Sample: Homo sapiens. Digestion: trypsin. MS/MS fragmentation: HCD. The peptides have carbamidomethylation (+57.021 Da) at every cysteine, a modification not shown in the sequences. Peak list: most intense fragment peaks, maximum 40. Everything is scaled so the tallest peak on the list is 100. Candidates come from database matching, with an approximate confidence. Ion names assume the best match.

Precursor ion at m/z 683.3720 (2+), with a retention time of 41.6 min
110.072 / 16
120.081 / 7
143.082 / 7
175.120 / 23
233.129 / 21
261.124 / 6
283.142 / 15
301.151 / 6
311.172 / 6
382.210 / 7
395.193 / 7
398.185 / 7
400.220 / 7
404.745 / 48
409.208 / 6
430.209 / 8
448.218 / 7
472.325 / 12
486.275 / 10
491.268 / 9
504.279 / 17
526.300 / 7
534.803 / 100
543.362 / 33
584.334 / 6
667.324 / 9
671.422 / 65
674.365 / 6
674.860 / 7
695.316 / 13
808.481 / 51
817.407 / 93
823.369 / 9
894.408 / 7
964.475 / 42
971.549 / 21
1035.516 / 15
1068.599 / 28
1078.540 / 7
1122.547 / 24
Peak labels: 175.12 y1+ +R, 472.33 y4+ +ALL, 543.36 y5+ +A, 671.42 y6+ +Q, 808.48 y7+ +H, 404.75 y7++, 971.55 y8+ +Y, 486.28 y8++, 1068.60 y9+ +P, 534.80 y9++, 584.33 y10++ +V, 395.19 b4+, 695.32 b6+ +YH, 823.37 b7+ +Q, 894.41 b8+ +A, 1078.54 b10+ +AL, 667.32 a6+, 674.37 parent-H2O++, 674.86 parent-NH3++, 143.08 internal-AA, 233.13 internal-PY-CO, 261.12 internal-PY, 398.19 internal-PYH, 110.07 immonium H
Possible peptides:
1. [Gln->pyro-Glu]-QSVPYHQAALLR (confidence 99%)
Modified residues: cyclisation to pyroglutamate on the N-terminus
Monoisotopic mass: 1364.7201 Da
Mass error: +6.9 ppm
Matched intensity: 65%
Bond coverage: 9 of 11
Protein: Junctophilin-4 (JPH4, Q96JJ6)
Residues: 145-156
Organism: Homo sapiens
Observed mass: 1364.729 Da
Stretches of unproven order: Q1-S2, A9-L10